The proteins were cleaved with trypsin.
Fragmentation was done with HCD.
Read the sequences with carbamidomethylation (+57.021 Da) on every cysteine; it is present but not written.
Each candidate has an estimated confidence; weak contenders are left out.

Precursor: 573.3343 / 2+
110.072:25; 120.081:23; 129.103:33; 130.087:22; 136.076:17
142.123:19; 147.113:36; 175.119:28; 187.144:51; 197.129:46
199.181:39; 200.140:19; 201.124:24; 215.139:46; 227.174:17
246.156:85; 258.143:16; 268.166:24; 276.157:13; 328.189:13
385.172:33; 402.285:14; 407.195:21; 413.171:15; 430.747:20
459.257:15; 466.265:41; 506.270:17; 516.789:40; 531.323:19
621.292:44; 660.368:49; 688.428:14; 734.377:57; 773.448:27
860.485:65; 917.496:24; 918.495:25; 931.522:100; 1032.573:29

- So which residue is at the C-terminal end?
  Lysine [K].

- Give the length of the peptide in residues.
  10 residues long.

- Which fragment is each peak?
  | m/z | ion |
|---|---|
| 931.52 | y_8 |
| 860.49 | y_7 |
| 187.14 | a_2 |
| 660.37 | y_5 |
| 197.13 | b_2-H2O |
| 215.14 | b_2 |
| 466.27 | y_8(2+) |
| 516.79 | y_9(2+) |
| 147.11 | y_1 |
| 129.10 | y_1-H2O |
| 1032.57 | y_9 |
| 773.45 | y_6 |
| 268.17 | b_3-H2O |
| 201.12 | int. SL |
| 130.09 | y_1-NH3 |
| 430.75 | y_7(2+) |
| 531.32 | y_4 |
| 402.29 | y_3 |

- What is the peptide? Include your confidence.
  LTASLEEVRK, probability 90%